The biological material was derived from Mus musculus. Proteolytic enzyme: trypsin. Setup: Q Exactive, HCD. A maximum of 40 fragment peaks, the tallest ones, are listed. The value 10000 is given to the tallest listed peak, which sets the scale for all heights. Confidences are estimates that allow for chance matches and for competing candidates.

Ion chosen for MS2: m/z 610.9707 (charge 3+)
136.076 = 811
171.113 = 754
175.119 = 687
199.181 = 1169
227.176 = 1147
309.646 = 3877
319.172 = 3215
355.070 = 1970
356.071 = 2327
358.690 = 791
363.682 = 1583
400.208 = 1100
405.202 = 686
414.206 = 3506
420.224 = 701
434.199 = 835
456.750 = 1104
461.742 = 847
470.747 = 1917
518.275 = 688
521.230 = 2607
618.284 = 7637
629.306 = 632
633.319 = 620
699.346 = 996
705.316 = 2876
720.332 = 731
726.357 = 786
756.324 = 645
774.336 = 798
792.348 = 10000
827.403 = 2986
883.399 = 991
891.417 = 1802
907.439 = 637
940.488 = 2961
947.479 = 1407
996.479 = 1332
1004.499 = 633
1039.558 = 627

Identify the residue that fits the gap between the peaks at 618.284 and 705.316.
Peak-to-peak difference 87.032; matches serine (S), residue mass 87.032.

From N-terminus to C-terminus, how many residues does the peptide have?
17 amino acid residues.

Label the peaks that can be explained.
175.12 = y1, 319.17 = y3, 434.20 = y4, 521.23 = y5, 618.28 = y6, 309.65 = y6++, 705.32 = y7, 792.35 = y8, 891.42 = y9, 1004.50 = y10, 699.35 = b6, 827.40 = b7, 414.21 = b7++, 940.49 = b8, 470.75 = b8++, 1039.56 = b9, 774.34 = y8-H2O, 518.28 = b5-H2O, 405.20 = b7-H2O++, 461.74 = b8-H2O++, 171.11 = a2, 726.36 = int(PLSHYQ), 136.08 = Imm-Y

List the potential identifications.
1) TPLSHYQLVSSPSDSGR (99%)

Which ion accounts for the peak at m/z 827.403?
m/z 827.403, ion b7, the first 7 residues (TPLSHYQ), charge 1+.

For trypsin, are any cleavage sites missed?
None present.

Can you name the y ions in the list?
y1, y3, y4, y5, y6, y7, y8, y9 and y10.